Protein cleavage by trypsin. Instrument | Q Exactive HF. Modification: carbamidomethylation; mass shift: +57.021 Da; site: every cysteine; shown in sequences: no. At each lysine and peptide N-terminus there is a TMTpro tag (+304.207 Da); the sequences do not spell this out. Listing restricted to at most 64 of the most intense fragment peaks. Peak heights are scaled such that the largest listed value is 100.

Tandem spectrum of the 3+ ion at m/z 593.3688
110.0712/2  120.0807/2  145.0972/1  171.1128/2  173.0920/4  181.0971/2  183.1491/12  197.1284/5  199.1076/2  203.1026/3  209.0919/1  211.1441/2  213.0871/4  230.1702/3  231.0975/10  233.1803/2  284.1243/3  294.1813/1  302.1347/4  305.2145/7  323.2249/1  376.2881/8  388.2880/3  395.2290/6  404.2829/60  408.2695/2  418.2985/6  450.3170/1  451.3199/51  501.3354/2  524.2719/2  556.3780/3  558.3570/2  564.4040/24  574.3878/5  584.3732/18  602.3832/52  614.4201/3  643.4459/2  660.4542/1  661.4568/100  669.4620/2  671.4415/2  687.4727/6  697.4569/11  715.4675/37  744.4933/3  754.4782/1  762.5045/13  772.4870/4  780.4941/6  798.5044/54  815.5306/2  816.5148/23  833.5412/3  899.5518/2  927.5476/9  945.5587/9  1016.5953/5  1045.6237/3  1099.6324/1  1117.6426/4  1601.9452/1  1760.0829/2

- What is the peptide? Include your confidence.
  VPTITEATPIK 99%

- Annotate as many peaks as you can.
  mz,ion
661.4568,y3
404.2829,b1
798.5044,b5-H2O
602.3832,b3
451.3199,y1
715.4675,b4
564.4040,y2
816.5148,b5
584.3732,b3-H2O
762.5045,y4
183.1491,PI-CO internal
697.4569,b4-H2O
231.0975,TE internal
945.5587,b6
927.5476,b6-H2O
376.2881,a1
305.2145,tag ion
687.4727,a4
1016.5953,b7
574.3878,a3
173.0920,AT internal
302.1347,TEA internal
213.0871,TE-H2O internal
1117.6426,b8
833.5412,y5
284.1243,TEA-H2O internal
1045.6237,y7-H2O
203.1026,TE-CO internal
744.4933,y4-H2O
211.1441,PI internal
199.1076,PT internal
181.0971,PT-H2O internal
815.5306,y5-H2O
408.2695,y5-H2O^2
501.3354,b2
643.4459,y3-H2O
171.1128,PT-CO internal
1099.6324,b8-H2O
145.0972,AT-CO internal